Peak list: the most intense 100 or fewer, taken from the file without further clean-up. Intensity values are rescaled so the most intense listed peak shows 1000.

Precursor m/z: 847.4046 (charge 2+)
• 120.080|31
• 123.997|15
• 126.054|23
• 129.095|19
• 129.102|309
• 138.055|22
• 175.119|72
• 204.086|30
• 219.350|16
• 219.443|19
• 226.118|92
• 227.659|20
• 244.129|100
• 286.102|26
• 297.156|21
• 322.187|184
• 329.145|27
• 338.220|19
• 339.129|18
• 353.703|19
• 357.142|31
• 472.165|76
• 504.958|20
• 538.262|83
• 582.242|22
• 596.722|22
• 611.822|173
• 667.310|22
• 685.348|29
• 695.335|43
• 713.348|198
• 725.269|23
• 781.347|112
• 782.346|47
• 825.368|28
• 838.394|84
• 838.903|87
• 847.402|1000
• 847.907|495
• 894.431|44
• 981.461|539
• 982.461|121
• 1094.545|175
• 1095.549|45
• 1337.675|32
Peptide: [-17.0265]-QSSADKISLNESEFR (firm)
Molecular formula: C71H112N20O28
Calculated monoisotopic mass: 1692.7955 Da
Precursor mass error: -0.5 ppm
Cleavages seen: 11 of 14
Protein match: Transaldolase (TRIADDRAFT_38460, B3SBL6)
Location: 271-285
Measured neutral mass: 1692.795 Da
Order not fixed by the main ion series: Q1-S3, S12-E13
Fragment assignments:
- 847.402: parent(2+)
- 981.461: y8
- 847.907: parent(2+) iso1
- 713.348: b7
- 322.187: y2
- 1094.545: y9
- 611.822: y10(2+)
- 982.461: y8 iso1
- 781.347: y6
- 244.129: int. DK
- 838.903: parent-H2O(2+) iso1
- 838.394: parent-H2O(2+)
- 538.262: y4
- 472.165: b5
- 175.119: y1
- 782.346: y6 iso1
- 1095.549: y9 iso1
- 894.431: y7
- 695.335: b7-H2O
- 1337.675: y11
- 120.080: F immonium
- 357.142: b4
- 685.348: a7
- 329.145: a4
- 286.102: b3
- 667.310: y5
- 582.242: b6-H2O
- 339.129: b4-H2O

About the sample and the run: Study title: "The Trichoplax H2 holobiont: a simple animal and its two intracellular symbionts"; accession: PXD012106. Source species: Trichoplax sp. H2. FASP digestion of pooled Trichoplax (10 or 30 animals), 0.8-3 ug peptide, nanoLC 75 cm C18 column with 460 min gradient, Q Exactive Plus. For digestion, trypsin was used. MS/MS fragmentation: HCD.